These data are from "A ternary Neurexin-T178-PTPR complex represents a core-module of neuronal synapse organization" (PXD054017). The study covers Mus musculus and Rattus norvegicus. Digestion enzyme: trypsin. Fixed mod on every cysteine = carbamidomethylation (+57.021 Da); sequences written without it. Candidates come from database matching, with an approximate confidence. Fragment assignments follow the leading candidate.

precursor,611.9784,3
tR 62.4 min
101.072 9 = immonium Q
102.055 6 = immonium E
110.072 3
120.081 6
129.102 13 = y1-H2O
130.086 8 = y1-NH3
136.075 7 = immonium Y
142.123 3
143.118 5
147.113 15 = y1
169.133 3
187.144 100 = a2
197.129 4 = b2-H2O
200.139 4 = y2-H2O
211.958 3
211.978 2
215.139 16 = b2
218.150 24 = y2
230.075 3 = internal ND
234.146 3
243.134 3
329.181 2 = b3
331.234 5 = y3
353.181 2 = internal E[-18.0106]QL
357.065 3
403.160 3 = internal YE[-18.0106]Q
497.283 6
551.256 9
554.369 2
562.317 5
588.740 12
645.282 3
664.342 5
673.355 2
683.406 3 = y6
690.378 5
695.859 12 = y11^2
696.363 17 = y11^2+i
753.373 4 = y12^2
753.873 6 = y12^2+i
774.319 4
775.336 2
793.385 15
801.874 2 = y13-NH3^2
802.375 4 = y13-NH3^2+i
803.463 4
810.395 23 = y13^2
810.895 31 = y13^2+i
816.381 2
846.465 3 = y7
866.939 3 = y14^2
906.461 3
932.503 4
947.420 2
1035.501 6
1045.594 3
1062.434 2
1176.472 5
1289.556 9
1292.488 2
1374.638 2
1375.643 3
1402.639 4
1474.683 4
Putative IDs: {"TLNDMRQEYE[-18.0106]QLIAK": "70%", "TLNDMRQE[-18.0106]YEQLIAK": "10%", "something unlisted": "20%"}
These differ only in where the modification sits.
Observed mass: 1832.913 Da